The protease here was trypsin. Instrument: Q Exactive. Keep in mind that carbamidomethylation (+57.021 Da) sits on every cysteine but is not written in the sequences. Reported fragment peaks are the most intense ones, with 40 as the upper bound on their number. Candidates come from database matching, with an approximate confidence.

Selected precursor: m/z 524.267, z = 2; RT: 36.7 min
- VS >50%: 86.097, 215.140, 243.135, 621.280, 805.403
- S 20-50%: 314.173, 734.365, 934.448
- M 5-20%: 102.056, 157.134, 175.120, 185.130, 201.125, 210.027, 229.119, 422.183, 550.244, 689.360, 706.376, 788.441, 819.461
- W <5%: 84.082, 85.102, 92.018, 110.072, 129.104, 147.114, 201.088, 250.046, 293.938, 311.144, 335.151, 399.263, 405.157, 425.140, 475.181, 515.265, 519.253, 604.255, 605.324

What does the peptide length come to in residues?
Its length is 9 residues.

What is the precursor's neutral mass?
1046.519 Da, obtained as 2 × (m/z − 1.00728).

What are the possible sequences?
IEAIAQSCR
Certainty: almost certain

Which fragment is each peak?
86.097 -> immonium L/I, 102.056 -> immonium E, 157.134 -> internal AI-CO, 175.120 -> y1, 185.130 -> internal AI, 201.088 -> internal EA, 215.140 -> a2, 243.135 -> b2, 311.144 -> y5^2+, 314.173 -> b3, 335.151 -> y2, 405.157 -> y3-NH3, 422.183 -> y3, 515.265 -> p-H2O^2+, 550.244 -> y4, 604.255 -> y5-NH3, 621.280 -> y5, 734.365 -> y6, 805.403 -> y7, 934.448 -> y8

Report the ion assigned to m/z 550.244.
The peak at m/z 550.244 is assigned to y4, which represents the last 4 residues (QSCR), charge 1+.

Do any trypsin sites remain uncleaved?
Zero.

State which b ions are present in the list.
b2 and b3.